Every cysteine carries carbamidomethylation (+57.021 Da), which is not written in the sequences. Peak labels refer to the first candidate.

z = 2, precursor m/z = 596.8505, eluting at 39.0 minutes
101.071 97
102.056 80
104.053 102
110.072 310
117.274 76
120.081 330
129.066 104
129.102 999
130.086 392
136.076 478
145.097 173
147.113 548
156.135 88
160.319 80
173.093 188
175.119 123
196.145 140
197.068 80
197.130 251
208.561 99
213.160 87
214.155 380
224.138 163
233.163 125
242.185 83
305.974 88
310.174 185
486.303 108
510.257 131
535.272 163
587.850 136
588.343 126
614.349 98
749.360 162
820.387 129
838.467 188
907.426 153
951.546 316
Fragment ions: y1 at 147.113, y2 at 310.174, y4 at 510.257, y7 at 838.467, y8 at 951.546, y1-H2O at 129.102, y1-NH3 at 130.086, b2-H2O at 224.138, a1 at 101.071, a2 at 214.155, precursor-H2O++ at 587.850, precursor-NH3++ at 588.343, internal-LK at 242.185, immonium E at 102.056, immonium Y at 136.076
Matches:
1) QLLSLKAEYK, 0.99
Elemental formula: C55H93N13O16
Calculated mass: 1191.6863 Da
Precursor mass error: +0.1 ppm
Share of listed intensity explained: 57%
Backbone bonds with an ion: 5 of 9
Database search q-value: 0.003
Stretches of unproven order: Q1-L2, S4-K6, A7-E8

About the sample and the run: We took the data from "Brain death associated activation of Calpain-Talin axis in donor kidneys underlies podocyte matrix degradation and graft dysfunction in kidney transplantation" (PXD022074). Origin (species): Homo sapiens. Experimental condition: run type: fraction series; material: kidney cortex biopsy, pooled; fraction: gel slice 05. Protein cleavage by trypsin. Which instrument? Q Exactive HF.